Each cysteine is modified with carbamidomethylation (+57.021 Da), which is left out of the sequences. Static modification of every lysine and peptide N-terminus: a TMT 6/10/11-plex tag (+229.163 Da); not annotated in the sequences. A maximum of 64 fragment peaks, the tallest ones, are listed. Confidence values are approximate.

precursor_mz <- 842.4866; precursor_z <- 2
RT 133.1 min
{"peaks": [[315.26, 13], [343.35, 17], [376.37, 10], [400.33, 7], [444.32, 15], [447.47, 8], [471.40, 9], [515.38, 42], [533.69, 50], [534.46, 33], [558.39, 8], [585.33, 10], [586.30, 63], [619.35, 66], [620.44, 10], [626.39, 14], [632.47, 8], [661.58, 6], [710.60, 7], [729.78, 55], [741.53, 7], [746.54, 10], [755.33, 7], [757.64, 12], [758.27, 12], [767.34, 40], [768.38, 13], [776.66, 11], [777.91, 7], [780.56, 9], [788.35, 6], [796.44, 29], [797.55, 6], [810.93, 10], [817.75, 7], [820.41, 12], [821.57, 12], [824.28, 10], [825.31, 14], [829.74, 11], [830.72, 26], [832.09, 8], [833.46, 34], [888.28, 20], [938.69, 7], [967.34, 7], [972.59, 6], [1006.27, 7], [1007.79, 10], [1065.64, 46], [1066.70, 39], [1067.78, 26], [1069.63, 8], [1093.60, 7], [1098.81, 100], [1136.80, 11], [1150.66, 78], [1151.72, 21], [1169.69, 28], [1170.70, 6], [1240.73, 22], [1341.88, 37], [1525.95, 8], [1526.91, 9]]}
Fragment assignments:
- y5, 619.35
- y10, 1098.81
- y11, 1169.69
- y11^2+, 585.33
- y12, 1240.73
- y13, 1341.88
- b1, 343.35
- b2, 444.32
- b3, 515.38
- b4, 586.30
- b6, 796.44
- b9, 1065.64
- a1, 315.26
- a4, 558.39
- parent-H2O^2+, 833.46
- y5 13C, 620.44
- b6 13C, 797.55
- b9 13C, 1066.70
- y11 13C, 1170.70
Top hit: LTAAPLPGDLFSPR (probable, 90%)
Modifications: only the fixed ones; Molecular formula: C75[13C]4H127N18[15N]O21; Precursor mass error: +1.7 ppm; Matched intensity: 47%; Protein: Regulator of MON1-CCZ1 complex N-terminal domain-containing protein (PAPYR_3464, A0ABQ8UPP9); Location: 448-461; Stretches of unproven order: P5-L6, P7-D9, L10-R14

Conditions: Taxonomy: Paratrimastix pyriformis. Recorded for this sample: material: cells; tmt channels: differential centrifugation subcellular fractions (LOPIT). The protease used was trypsin. Measured on Orbitrap Fusion (CID). Fragment tolerance: 0.5 m/z.